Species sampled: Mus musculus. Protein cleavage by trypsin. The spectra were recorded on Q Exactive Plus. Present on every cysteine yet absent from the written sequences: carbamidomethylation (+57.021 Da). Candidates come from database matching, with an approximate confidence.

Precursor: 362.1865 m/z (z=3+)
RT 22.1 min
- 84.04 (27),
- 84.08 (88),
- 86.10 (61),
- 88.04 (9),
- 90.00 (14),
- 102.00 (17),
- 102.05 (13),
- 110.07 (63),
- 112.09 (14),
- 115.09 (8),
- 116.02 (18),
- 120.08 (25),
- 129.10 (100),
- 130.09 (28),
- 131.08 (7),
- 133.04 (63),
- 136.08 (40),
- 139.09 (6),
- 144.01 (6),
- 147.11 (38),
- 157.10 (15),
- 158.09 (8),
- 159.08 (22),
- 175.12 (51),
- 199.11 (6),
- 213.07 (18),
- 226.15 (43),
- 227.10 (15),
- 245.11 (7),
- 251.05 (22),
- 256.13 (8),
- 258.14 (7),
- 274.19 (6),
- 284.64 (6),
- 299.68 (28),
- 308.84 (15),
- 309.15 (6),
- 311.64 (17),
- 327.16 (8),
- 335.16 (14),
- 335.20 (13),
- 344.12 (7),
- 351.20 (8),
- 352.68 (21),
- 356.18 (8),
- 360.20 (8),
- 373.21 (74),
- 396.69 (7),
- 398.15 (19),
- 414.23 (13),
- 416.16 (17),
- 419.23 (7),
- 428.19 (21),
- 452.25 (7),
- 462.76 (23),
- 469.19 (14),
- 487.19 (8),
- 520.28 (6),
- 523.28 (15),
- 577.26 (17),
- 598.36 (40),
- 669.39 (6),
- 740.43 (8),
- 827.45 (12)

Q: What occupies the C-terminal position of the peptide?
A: K, lysine.

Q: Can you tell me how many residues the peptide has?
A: Peptide length = 10 residues.

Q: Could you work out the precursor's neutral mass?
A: By the relation M = (m/z − 1.00728) × 3, M is 1083.538 Da.

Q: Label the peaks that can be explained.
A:
147.11 → y1 +K
373.21 → y3 +PE
598.36 → y5 +PK
299.68 → y5^2+
669.39 → y6 +A
335.20 → y6^2+
740.43 → y7 +A
414.23 → y8^2+ +S
462.76 → y9^2+ +P
308.84 → y9^3+
416.16 → b4
487.19 → b5 +A
129.10 → y1-18
130.09 → y1-17
258.14 → y2-18
398.15 → b4-18
469.19 → b5-18
396.69 → b8-17^2+
133.04 → a1
356.18 → prec-18^3+
256.13 → PSA internal
327.16 → PSAA internal
452.25 → PKPE internal
84.04 → Imm-E-18
84.08 → Imm-K-17
102.05 → Imm-E

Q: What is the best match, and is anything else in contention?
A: CPSAAPKPEK
Chance of being right: 0.99
Close rivals: none